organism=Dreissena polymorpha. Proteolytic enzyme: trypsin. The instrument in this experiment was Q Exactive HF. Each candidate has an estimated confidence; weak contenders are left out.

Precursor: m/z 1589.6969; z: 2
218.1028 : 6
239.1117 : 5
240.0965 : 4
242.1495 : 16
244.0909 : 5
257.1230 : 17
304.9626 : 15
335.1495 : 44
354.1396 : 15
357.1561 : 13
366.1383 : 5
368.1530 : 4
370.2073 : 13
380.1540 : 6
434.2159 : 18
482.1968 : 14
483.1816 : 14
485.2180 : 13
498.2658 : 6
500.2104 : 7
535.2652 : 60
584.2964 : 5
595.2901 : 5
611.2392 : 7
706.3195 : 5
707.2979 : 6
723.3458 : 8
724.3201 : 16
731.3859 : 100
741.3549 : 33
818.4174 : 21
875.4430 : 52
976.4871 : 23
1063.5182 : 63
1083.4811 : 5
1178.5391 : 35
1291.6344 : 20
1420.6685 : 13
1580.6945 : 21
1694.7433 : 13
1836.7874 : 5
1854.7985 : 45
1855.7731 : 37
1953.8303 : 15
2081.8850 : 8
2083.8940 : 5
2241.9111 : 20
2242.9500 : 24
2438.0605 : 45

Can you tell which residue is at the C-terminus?
Arginine, R.

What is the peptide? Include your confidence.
{"LQQQNEPVC(cam)QVC(cam)NC(cam)ELDSTGSPVTVC(cam)R": "highly likely"}

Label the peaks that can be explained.
335.1495 (y2), 434.2159 (y3), 535.2652 (y4), 731.3859 (y6), 818.4174 (y7), 875.4430 (y8), 976.4871 (y9), 1063.5182 (y10), 1178.5391 (y11), 1291.6344 (y12), 1420.6685 (y13), 1580.6945 (y14), 1694.7433 (y15), 1854.7985 (y16), 1953.8303 (y17), 2081.8850 (y18), 2241.9111 (y19), 2438.0605 (y21), 242.1495 (b2), 370.2073 (b3), 498.2658 (b4), 741.3549 (b6), 1836.7874 (y16-H2O), 595.2901 (b5-NH3), 723.3458 (b6-H2O), 724.3201 (b6-NH3), 244.0909 (internal NE), 257.1230 (internal QQ), 357.1561 (internal PVC(cam)), 485.2180 (internal PVC(cam)Q), 500.2104 (internal QQNE)

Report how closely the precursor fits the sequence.
The calculated value is m/z 1589.7047, and the resulting error is -4.9 ppm.

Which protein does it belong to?
VWFD domain-containing protein (DPMN_105036, A0A9D4H8U5), residues 1849 to 1875.

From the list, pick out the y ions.
y2, y3, y4, y6, y7, y8, y9, y10, y11, y12, y13, y14, y15, y16, y17, y18, y19 and y21.